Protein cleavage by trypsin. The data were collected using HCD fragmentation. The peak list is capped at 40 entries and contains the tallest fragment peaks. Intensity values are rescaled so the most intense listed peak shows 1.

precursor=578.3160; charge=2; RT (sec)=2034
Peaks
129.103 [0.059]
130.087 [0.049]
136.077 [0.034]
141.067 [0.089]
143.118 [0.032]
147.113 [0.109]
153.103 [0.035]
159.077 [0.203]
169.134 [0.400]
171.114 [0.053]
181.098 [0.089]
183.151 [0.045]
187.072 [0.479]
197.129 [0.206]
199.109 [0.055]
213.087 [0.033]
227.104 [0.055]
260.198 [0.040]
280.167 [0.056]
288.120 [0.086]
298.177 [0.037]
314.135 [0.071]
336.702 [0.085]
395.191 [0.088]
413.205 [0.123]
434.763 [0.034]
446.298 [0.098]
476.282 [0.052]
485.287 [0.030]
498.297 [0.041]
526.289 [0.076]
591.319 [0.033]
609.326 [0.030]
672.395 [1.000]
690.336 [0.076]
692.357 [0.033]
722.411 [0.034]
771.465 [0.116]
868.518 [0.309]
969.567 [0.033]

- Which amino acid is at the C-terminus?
  That is lysine (K).

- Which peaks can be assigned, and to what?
  y1-H2O = 129.103; y1-NH3 = 130.087; y1 = 147.113; a2 = 159.077; PV-CO internal = 169.134; TP-CO internal = 171.114; TP-H2O internal = 181.098; b2 = 187.072; PV internal = 197.129; TP internal = 199.109; PE internal = 227.104; y2 = 260.198; TPV-H2O internal = 280.167; b3 = 288.120; TPV internal = 298.177; PES internal = 314.135; y6^2 = 336.702; VPES internal = 413.205; y8^2 = 434.763; y4 = 446.298; y9-H2O^2 = 476.282; y9^2 = 485.287; PESVL internal = 526.289; PVPESV internal = 609.326; y6 = 672.395; y7 = 771.465; y8 = 868.518; y9 = 969.567

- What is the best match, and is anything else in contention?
  GETPVPESVLK, 99%

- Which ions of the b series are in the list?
  b2 and b3.